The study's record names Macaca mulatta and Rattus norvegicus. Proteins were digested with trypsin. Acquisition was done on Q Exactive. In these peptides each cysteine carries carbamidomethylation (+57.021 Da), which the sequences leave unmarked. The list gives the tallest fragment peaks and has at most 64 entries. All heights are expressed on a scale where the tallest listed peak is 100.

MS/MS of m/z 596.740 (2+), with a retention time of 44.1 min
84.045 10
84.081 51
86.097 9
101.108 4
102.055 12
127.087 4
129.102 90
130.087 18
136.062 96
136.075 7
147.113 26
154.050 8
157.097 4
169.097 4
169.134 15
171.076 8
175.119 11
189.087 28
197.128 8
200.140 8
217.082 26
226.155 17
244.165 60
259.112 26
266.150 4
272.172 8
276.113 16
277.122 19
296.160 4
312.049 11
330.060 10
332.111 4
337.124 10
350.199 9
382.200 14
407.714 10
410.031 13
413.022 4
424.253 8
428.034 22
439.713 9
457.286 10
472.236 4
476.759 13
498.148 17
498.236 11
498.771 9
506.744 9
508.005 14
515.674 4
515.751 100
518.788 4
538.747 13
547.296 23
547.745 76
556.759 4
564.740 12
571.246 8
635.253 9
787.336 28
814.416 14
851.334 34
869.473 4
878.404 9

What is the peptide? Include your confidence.
SEDM[Oxidation]RFS[Phospho]PK (confident)

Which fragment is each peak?
147.113: y1 | 244.165: y2 | 217.082: b2 | 332.111: b3 | 635.253: b5 | 129.102: y1-H2O | 130.087: y1-NH3 | 226.155: y2-H2O | 382.200: y6-H3PO4^2 | 439.713: y7-H3PO4^2 | 571.246: b5-CH4SO | 851.334: b7-H3PO4 | 189.087: a2 | 547.745: p-H3PO4^2 | 564.740: p-CH4SO^2 | 84.045: Imm-E-H2O | 84.081: Imm-K-NH3 | 101.108: Imm-K | 102.055: Imm-E